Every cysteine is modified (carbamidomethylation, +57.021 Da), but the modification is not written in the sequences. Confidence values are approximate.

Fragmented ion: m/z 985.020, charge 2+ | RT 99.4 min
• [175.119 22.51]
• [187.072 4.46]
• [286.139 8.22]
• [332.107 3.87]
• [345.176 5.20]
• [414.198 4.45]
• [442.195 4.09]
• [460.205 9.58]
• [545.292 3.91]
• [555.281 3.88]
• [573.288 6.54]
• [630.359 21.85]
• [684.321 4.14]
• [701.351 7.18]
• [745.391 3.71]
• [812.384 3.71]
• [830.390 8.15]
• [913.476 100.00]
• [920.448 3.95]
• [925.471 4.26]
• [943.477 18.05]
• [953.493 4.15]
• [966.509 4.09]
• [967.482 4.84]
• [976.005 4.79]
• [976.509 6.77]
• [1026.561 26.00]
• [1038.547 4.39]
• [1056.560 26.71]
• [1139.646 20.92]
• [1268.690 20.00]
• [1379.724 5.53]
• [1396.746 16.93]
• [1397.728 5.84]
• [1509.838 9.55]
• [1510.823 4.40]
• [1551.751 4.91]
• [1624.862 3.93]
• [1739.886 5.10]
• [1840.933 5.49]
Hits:
- KTDDLQELIPADLNIDR | very high
Intensity explained: 91% | Backbone bonds with an ion: 12 of 16
Peaks accounted for:
  913.48 y8
  1056.56 b9
  1026.56 y9
  175.12 y1
  630.36 y5
  1139.65 y10
  1268.69 y11
  943.48 b8
  1396.75 y12
  460.21 b4
  1509.84 y13
  830.39 b7
  701.35 b6
  976.51 precursor-NH3++
  573.29 b5
  1379.72 y12-NH3
  1840.93 y16
  345.18 b3
  1739.89 y15
  976.01 precursor-H2O++
  187.07 AD internal
  414.20 ADLN internal
  1038.55 b9-H2O
  925.47 b8-H2O
  684.32 b6-NH3
  442.20 b4-H2O
  1624.86 y14
  545.29 a5
  555.28 b5-H2O
  332.11 TDD internal
  812.38 b7-H2O
  745.39 y6

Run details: Sampled organism(s): Bombyx mori. Sample conditions: material: whole animal; time: pupa, day 3 post-pupation; stage: pupa. Digestion enzyme: trypsin. The instrument was Orbitrap Exploris 480, and the fragmentation method was HCD.